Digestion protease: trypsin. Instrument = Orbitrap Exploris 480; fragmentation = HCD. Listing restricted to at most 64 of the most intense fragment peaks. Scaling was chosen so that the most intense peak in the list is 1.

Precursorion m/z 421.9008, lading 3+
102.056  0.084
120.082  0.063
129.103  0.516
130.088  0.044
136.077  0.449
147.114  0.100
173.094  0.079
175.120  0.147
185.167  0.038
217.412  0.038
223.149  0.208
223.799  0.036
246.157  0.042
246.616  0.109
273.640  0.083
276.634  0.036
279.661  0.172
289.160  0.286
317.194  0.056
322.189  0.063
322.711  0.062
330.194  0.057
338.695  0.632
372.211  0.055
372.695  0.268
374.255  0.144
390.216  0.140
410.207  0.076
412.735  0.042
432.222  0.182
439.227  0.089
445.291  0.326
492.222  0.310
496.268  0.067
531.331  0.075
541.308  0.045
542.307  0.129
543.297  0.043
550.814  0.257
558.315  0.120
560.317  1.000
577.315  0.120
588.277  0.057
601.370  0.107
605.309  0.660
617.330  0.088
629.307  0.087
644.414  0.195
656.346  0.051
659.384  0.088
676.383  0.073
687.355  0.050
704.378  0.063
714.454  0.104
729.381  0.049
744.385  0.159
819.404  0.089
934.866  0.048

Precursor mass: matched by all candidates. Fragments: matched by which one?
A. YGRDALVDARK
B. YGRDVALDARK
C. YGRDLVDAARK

The answer is YGRDLVDAARK, option C. b and y ions matched in the spectrum: 5 for A, 5 for B and 14 for C.

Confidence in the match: 99%
Ions assigned:
- 129.103: y1-H2O
- 130.088: y1-NH3
- 136.077: imm Y
- 147.114: y1
- 223.149: y4++
- 246.616: b4++
- 330.194: y6++
- 374.255: y3
- 410.207: b7++
- 445.291: y4
- 492.222: b4
- 542.307: y5-H2O
- 543.297: y5-NH3
- 550.814: y10++
- 560.317: y5
- 577.315: a5
- 588.277: b5-NH3
- 605.309: b5
- 659.384: y6
- 676.383: a6
- 687.355: b6-NH3
- 704.378: b6
- 819.404: b7